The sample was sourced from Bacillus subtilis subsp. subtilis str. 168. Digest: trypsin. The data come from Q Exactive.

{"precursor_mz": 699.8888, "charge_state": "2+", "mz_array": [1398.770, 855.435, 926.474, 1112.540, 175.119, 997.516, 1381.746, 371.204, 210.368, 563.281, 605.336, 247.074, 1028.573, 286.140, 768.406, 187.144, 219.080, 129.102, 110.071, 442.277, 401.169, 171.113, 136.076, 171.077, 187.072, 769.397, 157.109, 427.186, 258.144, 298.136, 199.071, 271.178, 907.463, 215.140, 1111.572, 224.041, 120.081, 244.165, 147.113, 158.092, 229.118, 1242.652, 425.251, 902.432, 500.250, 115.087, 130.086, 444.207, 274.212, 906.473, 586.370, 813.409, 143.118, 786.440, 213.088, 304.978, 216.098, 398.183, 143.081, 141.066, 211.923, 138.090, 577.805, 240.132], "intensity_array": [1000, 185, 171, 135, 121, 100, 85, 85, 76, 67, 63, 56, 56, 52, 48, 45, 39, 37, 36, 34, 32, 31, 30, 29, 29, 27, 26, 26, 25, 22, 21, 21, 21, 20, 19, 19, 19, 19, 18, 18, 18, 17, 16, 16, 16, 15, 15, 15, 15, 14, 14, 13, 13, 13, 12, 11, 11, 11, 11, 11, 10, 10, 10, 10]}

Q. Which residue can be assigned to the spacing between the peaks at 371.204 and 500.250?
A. Here the gap is 129.046, a match for glutamate (E) with its residue mass of 129.043.

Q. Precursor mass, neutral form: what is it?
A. 1397.763 Da. Working: subtract the proton mass 1.00728 from the m/z, then multiply by 2.

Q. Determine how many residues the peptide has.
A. 12 residues long.

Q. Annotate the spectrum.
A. 1398.770 p, 175.119 y1, 997.516 b9, 371.204 b3, 1028.573 y9, 157.109 y1-H2O, 271.178 y2-NH3, 1111.572 b10, 158.092 y1-NH3, 1242.652 y11, 500.250 b4, 586.370 y5, 813.409 b7, 786.440 y7

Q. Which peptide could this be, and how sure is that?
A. RVDELAEALNLR (confidence 99%)